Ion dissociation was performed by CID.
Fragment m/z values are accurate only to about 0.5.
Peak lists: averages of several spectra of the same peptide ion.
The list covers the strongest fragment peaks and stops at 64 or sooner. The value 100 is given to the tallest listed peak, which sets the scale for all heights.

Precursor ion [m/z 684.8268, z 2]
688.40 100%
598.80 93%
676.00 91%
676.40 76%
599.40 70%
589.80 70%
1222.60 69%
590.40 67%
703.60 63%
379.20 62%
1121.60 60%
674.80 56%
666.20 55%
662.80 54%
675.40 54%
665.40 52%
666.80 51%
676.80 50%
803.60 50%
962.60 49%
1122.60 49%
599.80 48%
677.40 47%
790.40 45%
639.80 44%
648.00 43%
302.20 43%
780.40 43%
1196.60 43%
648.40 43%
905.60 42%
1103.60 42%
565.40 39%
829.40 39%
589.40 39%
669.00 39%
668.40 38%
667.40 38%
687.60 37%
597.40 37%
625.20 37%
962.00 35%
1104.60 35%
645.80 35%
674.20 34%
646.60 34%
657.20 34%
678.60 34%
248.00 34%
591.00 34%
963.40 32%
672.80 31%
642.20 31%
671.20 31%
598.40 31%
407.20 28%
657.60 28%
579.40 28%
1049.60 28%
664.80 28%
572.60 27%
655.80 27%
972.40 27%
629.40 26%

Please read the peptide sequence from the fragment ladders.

Precursor at m/z 684.8268 and 2+, hence neutral mass 1367.639 Da.

y series, C-terminal residue first, counted from water plus a proton (19.018):
y(n) 379.20: +360.18 = unidentified residues
y(n) 589.40: +210.20 = a gap consistent with L/I + P
y(n) 703.60: +114.20 = tentatively N, or G + G
y(n) 790.40: +86.80 = S
y(n) 905.60: +115.20 = D
y(n) 962.60: +57.00 = G
y(n) 1049.60: +87.00 = S
y(n) 1196.60: +147.00 = F
Last y ion to MH+: 172.05 = a gap consistent with A + T, or D + G

b ions, from the N-terminus, starting at a proton (1.007):
b(n) 407.20: +406.19 = unidentified residues
b(n) 579.40: +172.20 = a gap consistent with A + T, or D + G
b(n) 666.20: +86.80 = S
b(n) 780.40: +114.20 = tentatively N, or G + G
b(n) 1121.60: +341.20 = unidentified residues
b(n) 1222.60: +101.00 = T
Remaining mass between the last b ion and MH+ - H2O: 128.04 = K/Q

Across the two ladders, b 1121.60 to the complement of y 379.20: 131.15 = M

That gives <172.05>FSGDS<114.20><210.20>MT(K/Q); these steps do not settle the rest.

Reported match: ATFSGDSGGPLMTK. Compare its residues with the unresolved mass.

AT accounts for the 172.05 gap (calc. 172.085).
GG accounts for the 114.20 gap (calc. 114.043).
PL accounts for the 210.20 gap (calc. 210.137).
Total: 1367.639 Da calculated, 1367.639 Da from the precursor.

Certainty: 99%
Fragment assignments:
379.20: y3
589.40: y5
703.60: y7
790.40: y8
905.60: y9
962.60: y10
1049.60: y11
1196.60: y12
407.20: b4
579.40: b6
666.20: b7
780.40: b9
1121.60: b12
1222.60: b13
629.40: y6-NH3
302.20: b3-H2O
972.40: b11-H2O
676.00: parent-H2O++
963.40: y10 iso1
1122.60: b12 iso1